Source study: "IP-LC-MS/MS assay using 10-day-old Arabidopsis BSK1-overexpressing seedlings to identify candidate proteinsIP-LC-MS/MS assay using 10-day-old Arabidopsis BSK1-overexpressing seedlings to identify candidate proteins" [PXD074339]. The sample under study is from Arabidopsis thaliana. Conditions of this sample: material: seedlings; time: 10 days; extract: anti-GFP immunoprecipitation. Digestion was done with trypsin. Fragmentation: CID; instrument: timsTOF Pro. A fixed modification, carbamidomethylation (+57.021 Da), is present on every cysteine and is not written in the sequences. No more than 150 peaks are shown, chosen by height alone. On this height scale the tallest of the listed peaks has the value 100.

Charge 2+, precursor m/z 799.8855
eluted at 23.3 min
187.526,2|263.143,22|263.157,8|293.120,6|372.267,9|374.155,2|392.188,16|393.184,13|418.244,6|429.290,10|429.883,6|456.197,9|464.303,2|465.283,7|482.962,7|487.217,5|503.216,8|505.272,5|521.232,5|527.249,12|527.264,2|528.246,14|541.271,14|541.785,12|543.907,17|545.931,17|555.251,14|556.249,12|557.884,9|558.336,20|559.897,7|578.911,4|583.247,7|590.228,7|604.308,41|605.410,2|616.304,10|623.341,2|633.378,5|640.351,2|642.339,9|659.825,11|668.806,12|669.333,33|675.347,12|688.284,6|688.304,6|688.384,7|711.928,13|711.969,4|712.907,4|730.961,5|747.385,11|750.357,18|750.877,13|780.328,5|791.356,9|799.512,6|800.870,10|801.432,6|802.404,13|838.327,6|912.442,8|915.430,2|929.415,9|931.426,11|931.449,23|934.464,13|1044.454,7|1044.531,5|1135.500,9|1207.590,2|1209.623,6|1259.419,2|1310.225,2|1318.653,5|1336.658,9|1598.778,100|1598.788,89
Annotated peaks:
- 263.143: b2
- 372.267: y3
- 392.188: b3
- 393.184: y7-NH3++
- 429.290: y4
- 521.232: int(YIED)
- 555.251: b4
- 558.336: y5
- 604.308: y10++
- 659.825: y11-H2O++
- 668.806: y11++
- 750.357: y12++
- 791.356: precursor-NH3++
- 802.404: y7
- 931.426: y8
- 1044.531: y9
- 1207.590: y10
- 1318.653: y11-H2O
- 1336.658: y11
- 1598.778: precursor
Sequence: VYEYIEDEEGKPK
Reliability: 99%
Mods: none; Molecular formula: C72H107N15O26; Theoretical neutral mass: 1597.7512 Da; Precursor mass error: +3.3 ppm; Bonds covered: 9 of 12; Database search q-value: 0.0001; Order taken from the database: D7-E8, K11-K13